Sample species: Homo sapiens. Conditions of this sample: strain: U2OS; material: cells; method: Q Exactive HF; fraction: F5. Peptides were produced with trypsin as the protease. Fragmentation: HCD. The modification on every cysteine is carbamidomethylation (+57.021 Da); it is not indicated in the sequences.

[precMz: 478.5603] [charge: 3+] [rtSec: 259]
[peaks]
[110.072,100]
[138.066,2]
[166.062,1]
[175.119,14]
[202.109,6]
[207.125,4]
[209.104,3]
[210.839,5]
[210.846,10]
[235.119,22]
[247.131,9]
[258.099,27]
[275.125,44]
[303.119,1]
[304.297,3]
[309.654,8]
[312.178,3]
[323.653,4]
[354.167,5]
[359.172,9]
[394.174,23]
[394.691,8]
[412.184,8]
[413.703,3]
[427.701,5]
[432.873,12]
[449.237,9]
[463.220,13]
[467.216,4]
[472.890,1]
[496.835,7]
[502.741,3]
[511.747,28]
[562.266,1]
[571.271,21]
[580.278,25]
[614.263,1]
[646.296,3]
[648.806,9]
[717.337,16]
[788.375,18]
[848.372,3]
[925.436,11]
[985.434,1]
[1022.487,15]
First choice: HHHPHAHMHHR
Estimated confidence: 99%
Elemental formula: C61H84N28O12S | Calculated monoisotopic mass: 1432.6544 Da | Error: +3.2 ppm | Cleavages seen: 10 of 10 | Protein's organism: Homo sapiens | Measured neutral mass: 1432.659 Da | Residues whose order the peaks leave open: none
What each peak is:
- imm(H), 110.072
- b2^2, 138.066
- y1, 175.119
- internal-HP-CO, 207.125
- internal-HA, 209.104
- internal-HP, 235.119
- a2, 247.131
- b2, 275.125
- y2, 312.178
- b5^2, 323.653
- b6^2, 359.172
- b3-H2O, 394.174
- y6^2, 394.691
- b3, 412.184
- b7^2, 427.701
- y10^3, 432.873
- y3, 449.237
- y7^2, 463.220
- y8^2, 511.747
- y4-H2O, 562.266
- y4, 580.278
- b5, 646.296
- y10^2, 648.806
- b6, 717.337
- y6, 788.375
- y7, 925.436
- b8, 985.434
- y8, 1022.487